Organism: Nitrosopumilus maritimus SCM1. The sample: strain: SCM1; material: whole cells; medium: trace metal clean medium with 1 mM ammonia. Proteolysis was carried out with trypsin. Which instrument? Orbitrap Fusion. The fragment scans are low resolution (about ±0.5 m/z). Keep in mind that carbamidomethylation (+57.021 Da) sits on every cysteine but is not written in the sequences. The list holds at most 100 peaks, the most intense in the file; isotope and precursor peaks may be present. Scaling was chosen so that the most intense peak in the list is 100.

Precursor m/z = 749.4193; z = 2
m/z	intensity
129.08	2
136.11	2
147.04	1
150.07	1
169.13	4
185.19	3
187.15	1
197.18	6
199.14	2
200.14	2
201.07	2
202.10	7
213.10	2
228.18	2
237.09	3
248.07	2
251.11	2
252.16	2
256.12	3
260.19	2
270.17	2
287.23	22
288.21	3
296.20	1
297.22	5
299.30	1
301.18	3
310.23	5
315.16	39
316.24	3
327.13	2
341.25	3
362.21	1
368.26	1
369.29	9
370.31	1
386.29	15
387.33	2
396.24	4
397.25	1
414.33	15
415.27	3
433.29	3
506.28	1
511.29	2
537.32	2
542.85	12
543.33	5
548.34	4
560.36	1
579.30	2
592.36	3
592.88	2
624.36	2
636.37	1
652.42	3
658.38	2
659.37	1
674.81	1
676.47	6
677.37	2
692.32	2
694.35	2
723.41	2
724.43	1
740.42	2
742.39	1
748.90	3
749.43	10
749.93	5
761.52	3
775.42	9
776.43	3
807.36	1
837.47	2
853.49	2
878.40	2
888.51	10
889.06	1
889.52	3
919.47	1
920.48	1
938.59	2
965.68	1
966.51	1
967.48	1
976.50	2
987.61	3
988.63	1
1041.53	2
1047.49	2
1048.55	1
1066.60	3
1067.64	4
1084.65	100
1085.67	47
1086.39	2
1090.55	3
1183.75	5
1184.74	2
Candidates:
1) SGGLVPVIVQDANTK, secure
Modifications: none
Molecular formula: C65H112N18O22
Monoisotopic mass: 1496.8199 Da
Protein: Phosphoribosyl-AMP cyclohydrolase (hisI, A9A5W9)
Residues: 13-27
Taxon: Nitrosopumilus maritimus
Residues whose order the peaks leave open: S1-G3, A12-K15
Labelled peaks: 202.10 = b3 | 287.23 = a4 | 297.22 = b4-H2O | 315.16 = b4 | 386.29 = a5 | 396.24 = b5-H2O | 397.25 = b5-H2O iso1 | 414.33 = b5 | 433.29 = y4 | 542.85 = y10++ | 548.34 = y5 | 676.47 = y6 | 677.37 = y6 iso1 | 775.42 = y7 | 776.43 = y7 iso1 | 888.51 = y8 | 987.61 = y9 | 988.63 = y9 iso1 | 1066.60 = y10-H2O | 1067.64 = y10-NH3 | 1084.65 = y10 | 1085.67 = y10 iso1 | 1183.75 = y11 | 1184.74 = y11 iso1